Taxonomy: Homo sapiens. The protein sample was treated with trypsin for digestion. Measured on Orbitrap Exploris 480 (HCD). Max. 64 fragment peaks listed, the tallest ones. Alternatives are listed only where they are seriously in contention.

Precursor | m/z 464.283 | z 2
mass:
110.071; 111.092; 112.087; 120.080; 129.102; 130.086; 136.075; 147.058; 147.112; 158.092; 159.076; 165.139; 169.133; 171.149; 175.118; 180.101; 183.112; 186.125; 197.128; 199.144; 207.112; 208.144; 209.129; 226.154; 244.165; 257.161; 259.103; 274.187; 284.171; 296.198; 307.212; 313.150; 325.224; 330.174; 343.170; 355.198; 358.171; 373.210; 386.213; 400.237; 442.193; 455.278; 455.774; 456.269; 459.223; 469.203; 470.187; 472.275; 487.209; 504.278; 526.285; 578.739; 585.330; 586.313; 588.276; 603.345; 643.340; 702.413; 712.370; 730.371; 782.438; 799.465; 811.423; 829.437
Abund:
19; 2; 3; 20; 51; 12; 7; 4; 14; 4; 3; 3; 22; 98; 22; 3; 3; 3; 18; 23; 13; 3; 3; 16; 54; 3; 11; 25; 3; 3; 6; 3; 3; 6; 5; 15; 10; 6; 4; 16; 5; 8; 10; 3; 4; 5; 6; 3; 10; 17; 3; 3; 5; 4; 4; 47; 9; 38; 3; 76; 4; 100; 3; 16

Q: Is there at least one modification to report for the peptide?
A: None.

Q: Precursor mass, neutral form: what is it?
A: It is 926.551 Da, since (m/z − 1.00728) × 2 gives that value.

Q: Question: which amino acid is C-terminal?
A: R, arginine.

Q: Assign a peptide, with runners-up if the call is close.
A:
  KPVVTEVR (prob. 0.99)

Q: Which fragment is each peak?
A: 112.087 imm. R-NH3; 158.092 y(1)-NH3; 175.118 y(1); 208.144 b(2)-H2O; 209.129 b(2)-NH3; 226.154 b(2); 257.161 y(2)-NH3; 274.187 y(2); 296.198 PVV internal; 307.212 b(3)-H2O; 325.224 b(3); 400.237 y(7)(2+); 455.278 prec-H2O(2+); 455.774 prec-NH3(2+); 504.278 y(4); 526.285 PVVTE internal; 585.330 y(5)-H2O; 586.313 y(5)-NH3; 603.345 y(5); 702.413 y(6); 782.438 y(7)-NH3; 799.465 y(7)
Probably mixed in: VVSGNVEPK [z=2] - 147.112 y(1); 199.144 b(2); 244.165 y(2); 373.210 y(3); 472.275 y(4); 643.340 y(6); 730.371 y(7); 829.437 y(8)